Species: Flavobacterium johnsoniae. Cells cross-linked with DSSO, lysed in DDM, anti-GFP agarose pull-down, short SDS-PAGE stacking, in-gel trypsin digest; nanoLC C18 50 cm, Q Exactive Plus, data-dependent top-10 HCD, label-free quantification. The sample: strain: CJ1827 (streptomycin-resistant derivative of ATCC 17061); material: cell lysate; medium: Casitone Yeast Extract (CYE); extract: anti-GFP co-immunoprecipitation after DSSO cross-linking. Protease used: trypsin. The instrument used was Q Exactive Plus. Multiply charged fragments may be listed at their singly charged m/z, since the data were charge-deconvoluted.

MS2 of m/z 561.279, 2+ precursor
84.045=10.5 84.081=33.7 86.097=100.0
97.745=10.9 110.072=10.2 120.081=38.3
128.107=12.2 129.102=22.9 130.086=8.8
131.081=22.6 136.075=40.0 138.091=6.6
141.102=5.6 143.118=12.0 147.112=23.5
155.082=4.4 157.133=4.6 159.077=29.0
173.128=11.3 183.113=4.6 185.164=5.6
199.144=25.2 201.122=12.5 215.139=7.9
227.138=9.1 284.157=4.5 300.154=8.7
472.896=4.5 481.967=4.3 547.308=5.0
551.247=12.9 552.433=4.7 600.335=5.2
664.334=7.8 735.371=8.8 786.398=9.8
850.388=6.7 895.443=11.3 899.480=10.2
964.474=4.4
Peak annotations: y1 +K at 147.11, y5 at 551.25, y6 +I at 664.33, y7 +A at 735.37, y8 +D at 850.39, b2 +SA at 159.08, y1-H2O at 129.10, y1-NH3 at 130.09, y6-CH4SO at 600.34, y8-CH4SO at 786.40, y9-CH4SO at 899.48, a2 at 131.08, int. ALD at 300.15, immonium E-H2O at 84.05, immonium K-NH3 at 84.08, immonium L/I at 86.10
Possible sequences:
  SALDAIEAGM(+15.99)K | firm, 99%
Modified residues: oxidation on M10; Molecular formula: C46H80N12O18S; Species: Flavobacterium johnsoniae; Observed mass: 1120.543 Da; Residues whose order the peaks leave open: S1-A2, E7-M10